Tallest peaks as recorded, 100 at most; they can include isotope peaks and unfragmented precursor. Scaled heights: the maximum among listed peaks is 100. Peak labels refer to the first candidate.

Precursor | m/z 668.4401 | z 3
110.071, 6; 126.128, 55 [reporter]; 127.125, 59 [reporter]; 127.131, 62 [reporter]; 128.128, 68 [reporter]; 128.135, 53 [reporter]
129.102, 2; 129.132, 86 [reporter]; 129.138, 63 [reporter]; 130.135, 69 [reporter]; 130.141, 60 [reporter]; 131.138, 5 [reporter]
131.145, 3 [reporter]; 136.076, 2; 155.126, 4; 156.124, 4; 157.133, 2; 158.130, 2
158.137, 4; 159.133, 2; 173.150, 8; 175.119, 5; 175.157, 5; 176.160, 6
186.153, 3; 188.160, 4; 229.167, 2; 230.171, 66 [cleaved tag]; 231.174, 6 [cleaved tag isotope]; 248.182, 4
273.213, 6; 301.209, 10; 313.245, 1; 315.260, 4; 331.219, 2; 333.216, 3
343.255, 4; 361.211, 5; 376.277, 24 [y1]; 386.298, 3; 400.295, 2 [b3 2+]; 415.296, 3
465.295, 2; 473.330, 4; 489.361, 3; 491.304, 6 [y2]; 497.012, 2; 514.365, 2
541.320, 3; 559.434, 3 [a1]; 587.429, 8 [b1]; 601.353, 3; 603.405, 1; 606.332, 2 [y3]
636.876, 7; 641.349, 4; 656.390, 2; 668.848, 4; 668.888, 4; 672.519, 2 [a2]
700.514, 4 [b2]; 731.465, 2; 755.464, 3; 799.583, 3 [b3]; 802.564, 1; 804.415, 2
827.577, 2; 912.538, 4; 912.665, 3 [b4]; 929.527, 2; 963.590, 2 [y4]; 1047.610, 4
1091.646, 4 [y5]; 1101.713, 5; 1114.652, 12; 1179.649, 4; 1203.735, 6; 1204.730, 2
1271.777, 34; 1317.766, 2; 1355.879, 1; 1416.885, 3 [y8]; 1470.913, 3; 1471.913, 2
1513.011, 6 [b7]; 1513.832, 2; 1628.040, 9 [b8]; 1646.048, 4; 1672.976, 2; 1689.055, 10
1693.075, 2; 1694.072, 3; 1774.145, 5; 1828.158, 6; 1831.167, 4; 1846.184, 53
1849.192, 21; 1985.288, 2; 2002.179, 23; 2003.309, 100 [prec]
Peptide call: [+229.1629]-K[+229.1629]LVLQK[+229.1629]DDK[+229.1629]
Estimated confidence: 90%
Precursor mass error: +1.1 ppm; Explained intensity: 69%; Cleavages seen: 8 of 8; Species: Homo sapiens

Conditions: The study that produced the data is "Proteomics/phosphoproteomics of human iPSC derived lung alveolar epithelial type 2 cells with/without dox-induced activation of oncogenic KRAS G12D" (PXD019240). The sample was taken from Homo sapiens. Sample conditions: strain: iPSC line with NKX2-1 GFP and SFTPC tdTomato reporters; material: iPSC-derived alveolar epithelial type 2 cells; genotype: doxycycline-inducible KRAS G12D in AAVS1; extract: whole proteome; tmt mix: doxycycline vs vehicle. Enzyme used for proteolysis: trypsin. Data were collected on Q Exactive HF-X. The software merged each recognised isotope cluster into one peak at charge 1.